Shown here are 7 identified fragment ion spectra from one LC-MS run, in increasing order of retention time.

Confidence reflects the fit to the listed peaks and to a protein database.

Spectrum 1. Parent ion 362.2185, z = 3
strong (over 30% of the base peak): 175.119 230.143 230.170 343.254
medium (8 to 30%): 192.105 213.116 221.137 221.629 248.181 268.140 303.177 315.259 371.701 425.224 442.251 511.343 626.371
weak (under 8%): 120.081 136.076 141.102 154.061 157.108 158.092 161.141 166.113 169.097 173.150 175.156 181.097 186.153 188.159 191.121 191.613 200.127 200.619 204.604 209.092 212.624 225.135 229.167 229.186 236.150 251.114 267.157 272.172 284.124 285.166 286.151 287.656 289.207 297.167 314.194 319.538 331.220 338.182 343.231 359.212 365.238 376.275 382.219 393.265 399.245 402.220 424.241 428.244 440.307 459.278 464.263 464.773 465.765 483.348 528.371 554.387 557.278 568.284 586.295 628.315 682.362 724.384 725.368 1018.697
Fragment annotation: 175.12 y1 +R, 331.22 y2 +R, 166.11 y2^2+, 459.28 y3 +Q, 230.14 y3^2+, 287.66 y4^2+ +D, 192.11 y4^3+, 371.70 y6^2+ +PA, 343.25 b1 +[+229.1629]-L, 440.31 b2 +P, 511.34 b3 +A, 626.37 b4 +D, 157.11 y1-H2O, 158.09 y1-NH3, 314.19 y2-NH3, 442.25 y3-NH3, 221.63 y3-NH3^2+, 557.28 y4-NH3, 628.32 y5-NH3, 724.38 y6-H2O, 725.37 y6-NH3, 315.26 a1, 483.35 a3, 141.10 PA-CO internal, 169.10 PA internal, 284.12 PAD internal, 285.17 QR internal, 568.28 PADQR internal, 230.17 whole tag
Leading candidate: [+229.1629]-LPADQRR
Probability: 0.99
PTMs: a TMT 6/10/11-plex tag on the N-terminus
Elemental formula: C43[13C]4H82N15[15N]O13

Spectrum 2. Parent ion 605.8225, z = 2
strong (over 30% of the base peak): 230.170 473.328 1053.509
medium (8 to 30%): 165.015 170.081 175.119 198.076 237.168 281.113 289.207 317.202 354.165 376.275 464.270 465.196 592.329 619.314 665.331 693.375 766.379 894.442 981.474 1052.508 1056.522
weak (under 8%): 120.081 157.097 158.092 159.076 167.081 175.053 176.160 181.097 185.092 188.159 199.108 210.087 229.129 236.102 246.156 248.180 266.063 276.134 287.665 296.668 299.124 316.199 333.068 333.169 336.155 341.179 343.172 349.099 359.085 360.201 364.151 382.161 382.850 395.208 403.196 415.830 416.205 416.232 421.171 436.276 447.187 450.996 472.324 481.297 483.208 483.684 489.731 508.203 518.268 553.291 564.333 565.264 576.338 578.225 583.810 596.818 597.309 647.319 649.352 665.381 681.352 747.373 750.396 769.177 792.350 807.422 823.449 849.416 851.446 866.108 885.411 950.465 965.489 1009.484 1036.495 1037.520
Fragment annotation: 175.12 y1 +R, 246.16 y2 +A, 360.20 y3 +N, 518.27 y5 +GT, 619.31 y6 +T, 747.37 y7 +Q, 894.44 y8 +F, 317.20 b1 +[+229.1629]-S, 464.27 b2 +F, 592.33 b3 +Q, 693.38 b4 +T, 750.40 b5 +G, 851.45 b6 +T, 965.49 b7 +N, 158.09 y1-NH3, 229.13 y2-NH3, 343.17 y3-NH3, 289.21 a1, 436.28 a2, 564.33 a3, 665.38 a4, 823.45 a6, 596.82 prec-H2O^2+, 597.31 prec-NH3^2+, 120.08 imm(F), 230.17 whole tag
Leading candidate: [+229.1629]-SFQTGTNAR
Probability: 0.99
PTMs: a TMT 6/10/11-plex tag on the N-terminus
Elemental formula: C48[13C]4H84N15[15N]O17

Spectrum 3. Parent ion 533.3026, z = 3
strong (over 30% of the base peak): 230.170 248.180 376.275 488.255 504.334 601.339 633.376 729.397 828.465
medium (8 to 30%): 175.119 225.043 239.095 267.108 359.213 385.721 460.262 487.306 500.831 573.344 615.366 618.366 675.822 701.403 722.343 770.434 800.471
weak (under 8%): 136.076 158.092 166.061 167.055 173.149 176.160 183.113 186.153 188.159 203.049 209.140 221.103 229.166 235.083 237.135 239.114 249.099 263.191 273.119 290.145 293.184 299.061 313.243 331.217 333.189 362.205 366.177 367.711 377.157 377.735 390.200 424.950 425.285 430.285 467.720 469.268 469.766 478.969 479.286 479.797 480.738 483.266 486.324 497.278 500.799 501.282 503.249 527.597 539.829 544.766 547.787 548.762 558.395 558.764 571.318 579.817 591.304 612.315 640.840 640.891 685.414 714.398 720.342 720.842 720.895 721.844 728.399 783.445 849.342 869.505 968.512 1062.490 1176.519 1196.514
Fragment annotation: 376.28 y1 +K[+229.1629], 504.33 y2 +Q, 633.38 y3 +E, 770.43 y4 +H, 385.72 y4^2+, 869.51 y5 +V, 333.19 y6^3+ +Q, 359.21 b1 +[+229.1629]-E, 488.26 b2 +E, 601.34 b3 +L, 729.40 b4 +Q, 828.47 b5 +V, 483.27 b6^2+ +H, 547.79 b7^2+ +E, 486.32 y2-H2O, 487.31 y2-NH3, 615.37 y3-H2O, 331.22 a1, 460.26 a2, 573.34 a3, 701.40 a4, 800.47 a5, 209.14 VH-CO internal, 237.14 VH internal, 239.11 HE-CO internal, 249.10 HE-H2O internal, 267.11 HE internal, 366.18 VHE internal, 230.17 whole tag
Leading candidate: [+229.1629]-EELQVHEQK[+229.1629]
Probability: 0.99
PTMs: a TMT 6/10/11-plex tag on the N-terminus and a TMT 6/10/11-plex tag on K9
Elemental formula: C64[13C]8H118N16[15N]2O22

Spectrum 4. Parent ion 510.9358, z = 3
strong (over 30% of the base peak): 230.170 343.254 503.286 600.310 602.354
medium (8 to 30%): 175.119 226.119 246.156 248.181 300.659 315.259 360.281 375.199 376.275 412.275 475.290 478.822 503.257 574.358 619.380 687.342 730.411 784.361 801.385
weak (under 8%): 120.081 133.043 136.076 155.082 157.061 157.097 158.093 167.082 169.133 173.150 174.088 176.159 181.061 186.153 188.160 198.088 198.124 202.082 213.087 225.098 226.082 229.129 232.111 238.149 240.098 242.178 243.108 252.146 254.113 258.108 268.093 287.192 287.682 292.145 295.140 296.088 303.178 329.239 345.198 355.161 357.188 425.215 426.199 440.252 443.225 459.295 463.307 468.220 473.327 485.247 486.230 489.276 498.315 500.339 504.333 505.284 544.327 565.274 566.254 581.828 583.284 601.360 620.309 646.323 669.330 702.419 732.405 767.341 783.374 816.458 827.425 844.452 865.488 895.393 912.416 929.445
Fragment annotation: 175.12 y1 +R, 246.16 y2 +A, 375.20 y3 +E, 503.26 y4 +Q, 600.31 y5 +P, 300.66 y5^2+, 687.34 y6 +S, 801.39 y7 +N, 929.45 y8 +Q, 343.25 b1 +[+229.1629]-L, 503.29 b2 +C[+57.0215], 602.35 b3 +V, 730.41 b4 +Q, 844.45 b5 +N, 158.09 y1-NH3, 229.13 y2-NH3, 357.19 y3-H2O, 485.25 y4-H2O, 486.23 y4-NH3, 583.28 y5-NH3, 292.15 y5-NH3^2+, 669.33 y6-H2O, 783.37 y7-H2O, 784.36 y7-NH3, 912.42 y8-NH3, 827.43 b5-NH3, 315.26 a1, 475.29 a2, 574.36 a3, 702.42 a4, 816.46 a5, 174.09 NS-CO internal, 198.12 PQ-CO internal, 202.08 NS internal, 226.12 PQ internal, 240.10 QE-H2O internal, 243.11 QN internal, 258.11 QE internal, 355.16 PQE internal, 426.20 PQEA internal, 133.04 imm(C(cam)), 230.17 whole tag
Leading candidate: [+229.1629]-LC[+57.0215]VQNSPQEAR
Probability: 0.99
PTMs: a TMT 6/10/11-plex tag on the N-terminus and carbamidomethylation on C2
Elemental formula: C60[13C]4H108N19[15N]O21S

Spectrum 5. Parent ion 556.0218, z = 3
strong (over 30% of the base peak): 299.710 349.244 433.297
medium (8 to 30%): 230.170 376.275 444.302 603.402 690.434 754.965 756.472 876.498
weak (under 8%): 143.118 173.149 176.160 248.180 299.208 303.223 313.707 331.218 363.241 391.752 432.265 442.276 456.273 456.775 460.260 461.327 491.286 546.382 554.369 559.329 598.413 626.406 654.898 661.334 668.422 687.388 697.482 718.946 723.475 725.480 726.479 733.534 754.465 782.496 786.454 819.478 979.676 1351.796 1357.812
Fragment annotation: 376.28 y1 +K[+229.1629], 733.53 y2 +K[+229.1629], 979.68 y4 +VF, 554.37 y5^2+ +Q, 668.42 y7^2+ +EV, 331.22 b1 +[+229.1629]-T, 460.26 b2 +E, 559.33 b3 +V, 687.39 b4 +Q, 786.45 b5 +V, 303.22 a1, 432.27 a2, 230.17 whole tag
Leading candidate: [+229.1629]-TEVQVFK[+229.1629]K[+229.1629]
Probability: 0.90
PTMs: a TMT 6/10/11-plex tag on the N-terminus, a TMT 6/10/11-plex tag on K7 and a TMT 6/10/11-plex tag on K8
Elemental formula: C69[13C]12H135N14[15N]3O19

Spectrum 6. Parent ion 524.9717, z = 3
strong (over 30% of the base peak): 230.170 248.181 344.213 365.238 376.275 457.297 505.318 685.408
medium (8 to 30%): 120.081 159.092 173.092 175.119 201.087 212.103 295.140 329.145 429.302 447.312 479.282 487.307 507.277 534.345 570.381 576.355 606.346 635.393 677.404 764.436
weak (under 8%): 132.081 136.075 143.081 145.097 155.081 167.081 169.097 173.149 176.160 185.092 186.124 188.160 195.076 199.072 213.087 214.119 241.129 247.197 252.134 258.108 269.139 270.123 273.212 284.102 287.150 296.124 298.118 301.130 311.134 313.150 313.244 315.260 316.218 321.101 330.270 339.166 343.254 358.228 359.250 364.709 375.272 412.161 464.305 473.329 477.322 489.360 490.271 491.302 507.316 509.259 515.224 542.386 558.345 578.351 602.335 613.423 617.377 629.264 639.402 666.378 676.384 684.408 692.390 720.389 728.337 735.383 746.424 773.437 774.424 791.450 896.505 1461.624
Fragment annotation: 376.28 y1 +K[+229.1629], 505.32 y2 +E, 576.36 y3 +A, 677.40 y4 +T, 791.45 y5 +N, 344.21 b1 +[+229.1629]-N, 457.30 b2 +L, 570.38 b3 +I, 685.41 b4 +D, 896.51 b6 +PN, 359.25 y1-NH3, 487.31 y2-H2O, 558.35 y3-H2O, 773.44 y5-H2O, 774.42 y5-NH3, 606.35 y9-H2O^2+, 316.22 a1, 429.30 a2, 542.39 a3, 145.10 TA-CO internal, 155.08 TA-H2O internal, 173.09 TA internal, 185.09 DP-CO internal, 201.09 AE internal, 212.10 PN internal, 213.09 DP internal, 295.14 PNT-H2O internal, 313.15 PNT internal, 230.17 whole tag
Leading candidate: [+229.1629]-NLIDPNTAEK[+229.1629]
Probability: 0.99
PTMs: a TMT 6/10/11-plex tag on the N-terminus and a TMT 6/10/11-plex tag on K10
Elemental formula: C63[13C]8H119N15[15N]2O22

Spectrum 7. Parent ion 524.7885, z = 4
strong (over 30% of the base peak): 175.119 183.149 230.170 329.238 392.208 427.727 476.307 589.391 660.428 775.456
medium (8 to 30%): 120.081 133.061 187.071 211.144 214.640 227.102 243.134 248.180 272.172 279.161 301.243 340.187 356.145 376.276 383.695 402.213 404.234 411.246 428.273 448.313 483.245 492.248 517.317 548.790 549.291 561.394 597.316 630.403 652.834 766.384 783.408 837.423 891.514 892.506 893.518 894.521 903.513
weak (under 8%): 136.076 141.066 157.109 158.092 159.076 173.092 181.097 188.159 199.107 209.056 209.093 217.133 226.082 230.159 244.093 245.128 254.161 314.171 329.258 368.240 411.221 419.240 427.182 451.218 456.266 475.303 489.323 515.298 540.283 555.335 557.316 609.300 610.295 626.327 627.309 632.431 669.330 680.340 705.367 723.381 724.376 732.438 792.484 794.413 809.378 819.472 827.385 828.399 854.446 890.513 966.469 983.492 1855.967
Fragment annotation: 175.12 y1 +R, 428.27 y3 +PR, 214.64 y3^2+, 557.32 y4 +E, 279.16 y4^2+, 783.41 y6 +PE, 392.21 y6^2+, 854.45 y7 +A, 427.73 y7^2+, 983.49 y8 +E, 492.25 y8^2+, 548.79 y9^2+ +I, 597.32 y10^2+ +P, 329.24 b1 +[+229.1629]-V, 476.31 b2 +F, 589.39 b3 +L, 660.43 b4 +A, 775.46 b5 +D, 903.51 b6 +Q, 157.11 y1-H2O, 158.09 y1-NH3, 411.25 y3-NH3, 540.28 y4-NH3, 669.33 y5-NH3, 766.38 y6-NH3, 383.70 y6-NH3^2+, 837.42 y7-NH3, 966.47 y8-NH3, 483.25 y8-H2O^2+, 652.83 y11-NH3^2+, 301.24 a1, 448.31 a2, 561.39 a3, 632.43 a4, 159.08 AD-CO internal, 183.15 PI-CO internal, 187.07 AD internal, 199.11 PE-CO internal, 209.09 PE-H2O internal, 211.14 PI internal, 227.10 PE internal, 243.13 IE internal, 244.09 DQ internal, 254.16 PR internal, 314.17 IEA internal, 340.19 PIE internal, 356.15 PEE internal, 411.22 PIEA internal, 427.18 EAPE internal, 609.30 PEEPR internal, 120.08 imm(F), 230.17 whole tag, 549.29 y9^2+ 13C
Leading candidate: [+229.1629]-VFLADQPIEAPEEPRR
Probability: 0.99
PTMs: a TMT 6/10/11-plex tag on the N-terminus
Elemental formula: C91[13C]4H151N24[15N]O28

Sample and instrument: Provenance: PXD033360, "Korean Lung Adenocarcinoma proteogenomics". The material is from Homo sapiens. The peptides come from proteins digested with trypsin. The spectra come from Q Exactive, and fragmentation was by HCD.